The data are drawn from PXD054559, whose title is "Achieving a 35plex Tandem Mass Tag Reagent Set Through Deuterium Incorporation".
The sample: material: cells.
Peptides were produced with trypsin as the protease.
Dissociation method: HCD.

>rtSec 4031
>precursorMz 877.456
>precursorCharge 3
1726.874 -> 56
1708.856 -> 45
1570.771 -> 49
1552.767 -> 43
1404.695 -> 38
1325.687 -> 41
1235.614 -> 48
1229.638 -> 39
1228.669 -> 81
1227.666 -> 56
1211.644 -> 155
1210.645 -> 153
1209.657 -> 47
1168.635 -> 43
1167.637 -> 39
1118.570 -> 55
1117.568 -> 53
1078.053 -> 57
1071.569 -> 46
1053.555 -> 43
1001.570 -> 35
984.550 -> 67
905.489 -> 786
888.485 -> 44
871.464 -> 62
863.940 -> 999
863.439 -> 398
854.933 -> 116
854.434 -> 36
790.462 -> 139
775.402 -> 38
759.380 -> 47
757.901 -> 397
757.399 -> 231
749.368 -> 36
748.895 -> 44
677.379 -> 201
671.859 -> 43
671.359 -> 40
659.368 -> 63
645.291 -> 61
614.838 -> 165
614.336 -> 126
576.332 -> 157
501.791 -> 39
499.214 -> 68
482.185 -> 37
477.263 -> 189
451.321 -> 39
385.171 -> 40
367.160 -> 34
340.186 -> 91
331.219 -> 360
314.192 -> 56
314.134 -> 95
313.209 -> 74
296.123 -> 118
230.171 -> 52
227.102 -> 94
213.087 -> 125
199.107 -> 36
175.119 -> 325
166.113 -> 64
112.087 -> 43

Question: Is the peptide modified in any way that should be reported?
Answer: Yes, this peptide carries a TMTpro tag on the N-terminus.

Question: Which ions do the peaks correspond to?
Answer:
175.119  y1
331.219  y2
166.113  y2 2+
775.402  y6
888.485  y7
1001.570  y8
1227.666  y10
614.336  y10 2+
671.359  y11 2+
757.399  y13 2+
863.439  y15 2+
477.263  b2
576.332  b3
677.379  b4
790.462  b5
905.489  b6
1117.568  b8
313.209  y2-H2O
314.192  y2-NH3
645.291  y5-NH3
1209.657  y10-H2O
1210.645  y10-NH3
748.895  y13-NH3 2+
1708.856  y15-NH3
854.434  y15-H2O 2+
854.933  y15-NH3 2+
659.368  b4-H2O
199.107  int PE-CO
213.087  int DP
227.102  int PE
296.123  int PDT-H2O
314.134  int PDT
340.186  int PEL
385.171  int PDTA
499.214  int PDTAN
112.087  imm. R-NH3
614.838  y10 2+ 13C
671.859  y11 2+ 13C
757.901  y13 2+ 13C
1118.570  b8 13C
1211.644  y10-NH3 13C
1228.669  y10 13C

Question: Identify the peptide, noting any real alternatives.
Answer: (+304.21)-GDVTLDPDTANPELILSEDRR, probability 99%

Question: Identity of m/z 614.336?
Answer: The ion y10 2+ accounts for m/z 614.336: the last 10 residues (PELILSEDRR), charge 2+.